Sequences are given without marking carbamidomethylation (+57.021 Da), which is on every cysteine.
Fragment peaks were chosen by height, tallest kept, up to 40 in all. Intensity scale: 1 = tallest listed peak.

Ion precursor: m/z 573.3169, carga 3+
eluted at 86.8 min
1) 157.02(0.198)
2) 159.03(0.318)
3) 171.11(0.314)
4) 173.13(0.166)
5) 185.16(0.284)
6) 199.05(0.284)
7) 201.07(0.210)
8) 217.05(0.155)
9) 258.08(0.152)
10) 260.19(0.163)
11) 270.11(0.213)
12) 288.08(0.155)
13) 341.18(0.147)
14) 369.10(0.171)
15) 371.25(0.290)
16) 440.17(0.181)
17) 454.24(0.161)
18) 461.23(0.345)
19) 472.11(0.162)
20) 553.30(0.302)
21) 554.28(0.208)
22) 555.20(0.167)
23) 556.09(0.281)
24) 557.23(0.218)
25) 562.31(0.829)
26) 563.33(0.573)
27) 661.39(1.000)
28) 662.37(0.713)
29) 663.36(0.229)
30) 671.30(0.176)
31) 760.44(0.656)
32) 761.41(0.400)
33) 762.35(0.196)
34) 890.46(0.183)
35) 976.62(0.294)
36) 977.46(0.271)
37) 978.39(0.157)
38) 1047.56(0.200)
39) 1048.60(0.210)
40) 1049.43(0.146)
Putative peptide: LAWTVVASEVVTN(deam)SLK, low
Observed mass: 1716.929 Da
Explained peaks: [(662.37, "y6"), (563.33, "y5"), (159.03, "imm(W)"), (553.30, "b5-H2O"), (371.25, "b3"), (185.16, "b2"), (663.36, "y6 M+1"), (1048.60, "y10"), (890.46, "y8"), (260.19, "y2"), (454.24, "b4-H2O"), (1049.43, "y10 M+1")]

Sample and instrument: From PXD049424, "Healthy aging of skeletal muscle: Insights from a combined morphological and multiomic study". The biological source of the sample is Homo sapiens. Recorded for this sample: material: skeletal muscle biopsy; clinical group: healthy (no neuromuscular disorder); extract: whole tissue protein lysate, tryptic digest. Protein cleavage by trypsin. Acquisition details: instrument Orbitrap Fusion Lumos, fragmentation HCD. Fragment tolerance: 0.5 m/z.